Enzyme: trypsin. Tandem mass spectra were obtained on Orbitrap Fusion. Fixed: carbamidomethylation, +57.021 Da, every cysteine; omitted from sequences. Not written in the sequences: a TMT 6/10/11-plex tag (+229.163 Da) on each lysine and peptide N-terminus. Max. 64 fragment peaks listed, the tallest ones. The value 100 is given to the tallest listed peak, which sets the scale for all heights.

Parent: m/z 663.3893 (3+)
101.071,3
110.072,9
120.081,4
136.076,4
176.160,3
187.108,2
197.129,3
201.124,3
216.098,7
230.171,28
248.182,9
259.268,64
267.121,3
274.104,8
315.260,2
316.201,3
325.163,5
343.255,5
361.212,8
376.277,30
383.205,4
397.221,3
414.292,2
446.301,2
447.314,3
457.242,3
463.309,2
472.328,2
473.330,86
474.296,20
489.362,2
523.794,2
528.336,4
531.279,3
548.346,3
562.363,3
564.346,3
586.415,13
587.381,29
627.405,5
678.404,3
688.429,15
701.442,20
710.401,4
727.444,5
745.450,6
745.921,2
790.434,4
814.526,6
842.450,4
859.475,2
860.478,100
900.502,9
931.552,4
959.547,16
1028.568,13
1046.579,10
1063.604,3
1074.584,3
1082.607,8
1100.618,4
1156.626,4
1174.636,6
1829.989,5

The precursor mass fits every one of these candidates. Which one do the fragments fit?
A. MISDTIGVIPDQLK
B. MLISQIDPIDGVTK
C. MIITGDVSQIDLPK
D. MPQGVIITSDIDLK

Choice C, MIITGDVSQIDLPK. The matched b and y ions number 5 for A, 4 for B, 14 for C and 3 for D.

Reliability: 99%
Ion assignments: 101.07: imm(Q) | 187.11: int VS | 216.10: int SQ | 230.17: tag ion | 274.10: int TGD | 361.21: b1+ | 376.28: y1+ | 446.30: a2+ | 473.33: y2+ | 474.30: b2+ | 586.42: y3+ | 587.38: b3+ | 688.43: b4+ | 701.44: y4+ | 727.44: b5-H2O+ | 745.45: b5+ | 814.53: y5+ | 860.48: b6+ | 931.55: a7+ | 959.55: b7+ | 1028.57: b8-H2O+ | 1046.58: b8+ | 1156.63: b9-H2O+ | 1174.64: b9+